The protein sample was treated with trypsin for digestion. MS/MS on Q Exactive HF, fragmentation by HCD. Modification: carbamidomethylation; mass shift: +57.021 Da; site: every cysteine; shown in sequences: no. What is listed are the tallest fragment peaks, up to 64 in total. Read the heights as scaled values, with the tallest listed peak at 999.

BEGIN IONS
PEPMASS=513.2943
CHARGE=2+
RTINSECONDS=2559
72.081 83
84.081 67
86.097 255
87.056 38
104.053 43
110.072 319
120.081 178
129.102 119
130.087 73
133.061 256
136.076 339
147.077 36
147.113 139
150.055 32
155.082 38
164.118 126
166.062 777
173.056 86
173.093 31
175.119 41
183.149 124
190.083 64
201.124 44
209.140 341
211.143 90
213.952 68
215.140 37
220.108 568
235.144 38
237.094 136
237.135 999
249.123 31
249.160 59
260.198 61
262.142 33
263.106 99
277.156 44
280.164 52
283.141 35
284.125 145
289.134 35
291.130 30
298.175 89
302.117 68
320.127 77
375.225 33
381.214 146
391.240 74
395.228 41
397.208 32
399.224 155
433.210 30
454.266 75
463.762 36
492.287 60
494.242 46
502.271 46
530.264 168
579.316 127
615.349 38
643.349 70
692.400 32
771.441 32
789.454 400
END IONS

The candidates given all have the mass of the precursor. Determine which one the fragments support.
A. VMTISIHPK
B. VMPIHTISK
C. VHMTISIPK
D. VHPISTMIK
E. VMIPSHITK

VHPISTMIK, choice D. Totals of matched b and y ions: 2 for A, 2 for B, 5 for C, 10 for D and 2 for E.

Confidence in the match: almost certain
Peak identities: 147.113: y1; 260.198: y2; 391.240: y3; 492.287: y4; 579.316: y5; 692.400: y6; 789.454: y7; 395.228: y7^2+; 463.762: y8^2+; 237.135: b2; 129.102: y1-H2O; 130.087: y1-NH3; 771.441: y7-H2O; 209.140: a2; 280.164: int. PIS-H2O; 298.175: int. PIS; 302.117: int. STM-H2O; 320.127: int. STM; 399.224: int. PIST; 433.210: int. ISTM; 530.264: int. PISTM; 643.349: int. PISTMI; 72.081: imm. V; 84.081: imm. K-NH3; 86.097: imm. L/I; 104.053: imm. M; 110.072: imm. H